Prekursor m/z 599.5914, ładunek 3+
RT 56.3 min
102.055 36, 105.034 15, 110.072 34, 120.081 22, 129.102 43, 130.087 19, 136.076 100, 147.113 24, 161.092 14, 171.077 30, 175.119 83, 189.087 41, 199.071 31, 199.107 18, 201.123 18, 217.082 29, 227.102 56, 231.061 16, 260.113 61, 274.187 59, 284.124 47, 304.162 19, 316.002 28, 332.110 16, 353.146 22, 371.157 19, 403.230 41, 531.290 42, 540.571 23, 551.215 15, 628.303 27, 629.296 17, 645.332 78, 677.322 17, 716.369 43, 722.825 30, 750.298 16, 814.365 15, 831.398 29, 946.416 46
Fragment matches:
136.076 Y immonium
175.119 y1
645.332 y5
274.187 y2
227.102 internal-PE
284.124 internal-PEG
946.416 y8
716.369 y6
531.290 y4
189.087 a2
403.230 y3
102.055 a1
199.071 b2-18
831.398 y7
217.082 b2
628.303 y5-17
371.157 internal-SPEG
199.107 internal-PE-28
332.110 internal-TDD
231.061 internal-DD
750.298 b7
814.365 y7-17
Candidate peptides: {"ESPEGSYTDDANQEVR": "99%"}
Modified residues: none
Formula: C72H109N21O33
Calculated mass: 1795.7497 Da
Precursor mass error: +1.5 ppm
Matched intensity: 66%
Bond coverage: 10 of 15
Protein: Formin-binding protein 1-like (FNBP1L, Q5T0N5)
Residues: 500-515
Stretches of unproven order: E1-S2, P3-Y7

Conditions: Source species: Homo sapiens. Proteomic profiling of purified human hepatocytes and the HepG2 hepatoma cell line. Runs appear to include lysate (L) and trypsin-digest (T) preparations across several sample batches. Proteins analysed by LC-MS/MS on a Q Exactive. Sample conditions: method: Q Exactive, LC-MS/MS. The digestion used trypsin. How were the ions fragmented? By HCD.